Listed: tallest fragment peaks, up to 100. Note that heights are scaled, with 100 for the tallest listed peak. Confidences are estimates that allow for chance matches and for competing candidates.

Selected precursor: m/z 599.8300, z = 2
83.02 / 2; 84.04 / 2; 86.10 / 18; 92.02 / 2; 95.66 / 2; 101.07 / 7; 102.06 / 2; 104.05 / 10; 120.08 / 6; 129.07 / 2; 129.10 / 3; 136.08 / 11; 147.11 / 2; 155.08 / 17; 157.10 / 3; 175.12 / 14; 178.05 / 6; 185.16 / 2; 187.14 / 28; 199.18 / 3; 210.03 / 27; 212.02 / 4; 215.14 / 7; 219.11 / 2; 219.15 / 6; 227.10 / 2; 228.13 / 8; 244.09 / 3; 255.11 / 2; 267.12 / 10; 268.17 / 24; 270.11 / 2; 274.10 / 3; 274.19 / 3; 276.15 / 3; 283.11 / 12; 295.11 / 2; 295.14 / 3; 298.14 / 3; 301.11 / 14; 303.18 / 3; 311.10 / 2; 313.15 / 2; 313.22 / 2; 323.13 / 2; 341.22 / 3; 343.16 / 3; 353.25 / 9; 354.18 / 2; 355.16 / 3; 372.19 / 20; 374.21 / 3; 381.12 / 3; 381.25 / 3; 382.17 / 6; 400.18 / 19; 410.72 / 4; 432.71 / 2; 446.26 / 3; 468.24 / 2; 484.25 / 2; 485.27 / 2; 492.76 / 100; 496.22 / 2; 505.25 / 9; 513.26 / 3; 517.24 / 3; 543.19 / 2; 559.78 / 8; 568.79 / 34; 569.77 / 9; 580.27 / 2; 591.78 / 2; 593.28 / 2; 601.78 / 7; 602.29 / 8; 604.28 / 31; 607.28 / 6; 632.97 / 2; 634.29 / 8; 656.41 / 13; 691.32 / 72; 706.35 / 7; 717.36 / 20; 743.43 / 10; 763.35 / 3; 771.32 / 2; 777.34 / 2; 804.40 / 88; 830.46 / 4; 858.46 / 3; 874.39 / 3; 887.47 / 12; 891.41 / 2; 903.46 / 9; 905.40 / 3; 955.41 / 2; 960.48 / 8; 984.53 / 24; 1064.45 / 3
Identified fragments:
| m/z | ion |
|---|---|
| 175.12 | y1 |
| 517.24 | y4 |
| 604.28 | y5 |
| 717.36 | y6 |
| 887.47 | y8 |
| 984.53 | y9 |
| 492.76 | y9^2 |
| 215.14 | b2 |
| 484.25 | y9-NH3^2 |
| 187.14 | a2 |
| 268.17 | int(IPG) |
| 381.25 | int(IPGL) |
| 86.10 | L/I immonium |
Leading candidate: TIPGLISNNNR [99%]
PTMs: none
Chemical formula: C50H87N17O17
Calculated mass: 1197.6466 Da
Mass error: -0.9 ppm
Explained intensity: 31%
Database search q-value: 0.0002
Protein match: Slr1028 protein (slr1028, P73139)
Residues: 3640-3650

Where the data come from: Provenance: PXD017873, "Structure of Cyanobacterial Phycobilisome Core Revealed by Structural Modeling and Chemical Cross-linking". Sample: Synechocystis sp. PCC 6803 substr. GT-S. Sample conditions: treatment: BS3 chemical cross-linking. Digestion was done with trypsin. Run on Q Exactive HF.